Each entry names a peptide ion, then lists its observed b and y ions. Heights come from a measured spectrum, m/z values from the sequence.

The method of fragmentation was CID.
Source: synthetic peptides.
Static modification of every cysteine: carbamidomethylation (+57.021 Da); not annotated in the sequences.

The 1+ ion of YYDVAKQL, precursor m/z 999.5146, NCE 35
m/z = 327.1339; ab = 4; assignment = b2+
m/z = 388.2554; ab = 11; assignment = y3+
m/z = 442.1609; ab = 33; assignment = b3+
m/z = 459.2926; ab = 10; assignment = y4+
m/z = 541.2293; ab = 13; assignment = b4+
m/z = 558.3610; ab = 8; assignment = y5+
m/z = 612.2664; ab = 43; assignment = b5+
m/z = 673.3879; ab = 7; assignment = y6+
m/z = 740.3614; ab = 18; assignment = b6+
m/z = 836.4512; ab = 1; assignment = y7+
m/z = 868.4199; ab = 100; assignment = b7+

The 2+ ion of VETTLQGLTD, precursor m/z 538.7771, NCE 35
m/z = 229.1183; ab = 4; assignment = b2+
m/z = 235.0925; ab = 23; assignment = y2+
m/z = 330.1660; ab = 7; assignment = b3+
m/z = 348.1765; ab = 3; assignment = y3+
m/z = 405.1980; ab = 64; assignment = y4+
m/z = 431.2137; ab = 5; assignment = b4+
m/z = 533.2566; ab = 4; assignment = y5+
m/z = 544.2977; ab = 4; assignment = b5+
m/z = 646.3406; ab = 8; assignment = y6+
m/z = 672.3563; ab = 100; assignment = b6+
m/z = 729.3777; ab = 5; assignment = b7+
m/z = 747.3883; ab = 8; assignment = y7+
m/z = 842.4618; ab = 34; assignment = b8+
m/z = 848.4360; ab = 2; assignment = y8+
m/z = 943.5095; ab = 13; assignment = b9+
m/z = 977.4786; ab = 1; assignment = y9+

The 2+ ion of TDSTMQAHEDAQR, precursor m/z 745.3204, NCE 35
m/z = 304.1139; ab = 10; assignment = b3+
m/z = 374.2146; ab = 40; assignment = y3+
m/z = 378.1752; ab = 5; assignment = y6++
m/z = 489.2416; ab = 14; assignment = y4+
m/z = 501.2033; ab = 6; assignment = b9++
m/z = 543.2433; ab = 16; assignment = y9++
m/z = 593.7671; ab = 9; assignment = y10++
m/z = 618.2842; ab = 79; assignment = y5+
m/z = 637.2831; ab = 100; assignment = y11++
m/z = 694.7966; ab = 19; assignment = y12++
m/z = 735.2978; ab = 18; assignment = b7+
m/z = 755.3431; ab = 41; assignment = y6+
m/z = 826.3802; ab = 73; assignment = y7+
m/z = 872.3567; ab = 36; assignment = b8+
m/z = 954.4388; ab = 28; assignment = y8+
m/z = 1085.4792; ab = 27; assignment = y9+
m/z = 1116.4263; ab = 23; assignment = b10+
m/z = 1315.5220; ab = 21; assignment = b12+

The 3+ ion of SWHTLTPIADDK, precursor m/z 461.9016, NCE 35
m/z = 147.1128; ab = 2; assignment = y1+
m/z = 189.0870; ab = 1; assignment = y3++
m/z = 262.1397; ab = 21; assignment = y2+
m/z = 274.1186; ab = 1; assignment = b2+
m/z = 281.1476; ab = 1; assignment = y5++
m/z = 313.1583; ab = 7; assignment = b5++
m/z = 329.6740; ab = 100; assignment = y6++
m/z = 363.6821; ab = 21; assignment = b6++
m/z = 377.1667; ab = 4; assignment = y3+
m/z = 380.1978; ab = 9; assignment = y7++
m/z = 411.1775; ab = 2; assignment = b3+
m/z = 412.2085; ab = 10; assignment = b7++
m/z = 436.7398; ab = 2; assignment = y8++
m/z = 448.2038; ab = 22; assignment = y4+
m/z = 468.7505; ab = 1; assignment = b8++
m/z = 487.2637; ab = 1; assignment = y9++
m/z = 504.2691; ab = 2; assignment = b9++
m/z = 512.2252; ab = 3; assignment = b4+
m/z = 555.7931; ab = 3; assignment = y10++
m/z = 561.2878; ab = 14; assignment = y5+
m/z = 561.7825; ab = 14; assignment = b10++
m/z = 619.2960; ab = 2; assignment = b11++
m/z = 625.3093; ab = 3; assignment = b5+
m/z = 648.8328; ab = 1; assignment = y11++
m/z = 658.3406; ab = 39; assignment = y6+
m/z = 726.3569; ab = 35; assignment = b6+
m/z = 759.3883; ab = 2; assignment = y7+
m/z = 823.4097; ab = 7; assignment = b7+

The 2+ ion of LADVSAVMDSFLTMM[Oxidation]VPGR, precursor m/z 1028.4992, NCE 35
m/z = 300.1554; ab = 3; assignment = b3+
m/z = 329.1932; ab = 69; assignment = y3+
m/z = 399.2238; ab = 1; assignment = b4+
m/z = 428.2616; ab = 34; assignment = y4+
m/z = 486.2558; ab = 1; assignment = b5+
m/z = 557.2930; ab = 8; assignment = b6+
m/z = 575.2970; ab = 48; assignment = y5+
m/z = 577.7885; ab = 2; assignment = y10++
m/z = 635.3019; ab = 1; assignment = y11++
m/z = 656.3614; ab = 14; assignment = b7+
m/z = 700.8222; ab = 1; assignment = y12++
m/z = 706.3375; ab = 56; assignment = y6+
m/z = 750.3564; ab = 3; assignment = y13++
m/z = 785.8749; ab = 1; assignment = y14++
m/z = 787.4019; ab = 11; assignment = b8+
m/z = 807.3851; ab = 100; assignment = y7+
m/z = 829.3910; ab = 4; assignment = y15++
m/z = 878.9252; ab = 5; assignment = y16++
m/z = 902.4288; ab = 14; assignment = b9+
m/z = 920.4692; ab = 40; assignment = y8+
m/z = 936.4387; ab = 1; assignment = y17++
m/z = 989.4608; ab = 19; assignment = b10+
m/z = 1067.5376; ab = 27; assignment = y9+
m/z = 1136.5293; ab = 19; assignment = b11+
m/z = 1154.5697; ab = 25; assignment = y10+
m/z = 1249.6133; ab = 37; assignment = b12+
m/z = 1269.5966; ab = 39; assignment = y11+
m/z = 1350.6610; ab = 17; assignment = b13+
m/z = 1400.6371; ab = 56; assignment = y12+
m/z = 1481.7014; ab = 15; assignment = b14+
m/z = 1499.7054; ab = 14; assignment = y13+
m/z = 1570.7427; ab = 7; assignment = y14+
m/z = 1628.7368; ab = 30; assignment = b15+
m/z = 1657.7747; ab = 12; assignment = y15+
m/z = 1727.8053; ab = 85; assignment = b16+
m/z = 1756.8430; ab = 1; assignment = y16+
m/z = 1824.8580; ab = 1; assignment = b17+
m/z = 1881.8795; ab = 2; assignment = b18+